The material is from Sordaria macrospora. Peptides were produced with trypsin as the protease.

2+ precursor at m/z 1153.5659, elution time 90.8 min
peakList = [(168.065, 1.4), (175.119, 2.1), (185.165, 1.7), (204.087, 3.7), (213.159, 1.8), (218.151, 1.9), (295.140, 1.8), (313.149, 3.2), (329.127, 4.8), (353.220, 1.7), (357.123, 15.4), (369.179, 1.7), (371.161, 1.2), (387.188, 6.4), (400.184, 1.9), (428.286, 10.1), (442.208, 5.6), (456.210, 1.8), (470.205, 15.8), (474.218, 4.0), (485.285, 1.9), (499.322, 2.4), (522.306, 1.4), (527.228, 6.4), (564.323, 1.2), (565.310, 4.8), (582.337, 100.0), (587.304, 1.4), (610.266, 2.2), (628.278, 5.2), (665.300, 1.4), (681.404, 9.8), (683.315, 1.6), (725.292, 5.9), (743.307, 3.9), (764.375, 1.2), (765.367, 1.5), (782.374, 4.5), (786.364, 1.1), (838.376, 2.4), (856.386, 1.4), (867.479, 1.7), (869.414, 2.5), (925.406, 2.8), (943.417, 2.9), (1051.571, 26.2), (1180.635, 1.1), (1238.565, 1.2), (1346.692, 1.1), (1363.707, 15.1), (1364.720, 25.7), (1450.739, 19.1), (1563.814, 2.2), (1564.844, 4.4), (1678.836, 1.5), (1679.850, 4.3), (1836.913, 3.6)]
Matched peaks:
- 175.119: y1
- 485.285: y4
- 582.337: y5
- 681.404: y6
- 867.479: y7
- 1051.571: y9
- 1363.707: y12
- 1450.739: y13
- 1563.814: y14
- 1678.836: y15
- 1836.913: y17
- 357.123: b3
- 470.205: b4
- 527.228: b5
- 628.278: b6
- 743.307: b7
- 856.386: b8
- 943.417: b9
- 565.310: y5-NH3
- 1346.692: y12-NH3
- 610.266: b6-H2O
- 725.292: b7-H2O
- 838.376: b8-H2O
- 925.406: b9-H2O
- 329.127: a3
- 442.208: a4
- 185.165: int(VI-CO)
- 213.159: int(VI)
- 295.140: int(PSQ-H2O)
- 313.149: int(PSQ)
- 387.188: int(IGTD)
- 400.184: int(SPSQ)
- 683.315: int(PSQPSW)
Call: C[+57.0215]N[-17.0265]VIGTDISPSQPSWVPPNVR
Confidence: 0.75
Runners-up: anything else 0.25
Neutral mass: 2305.117 Da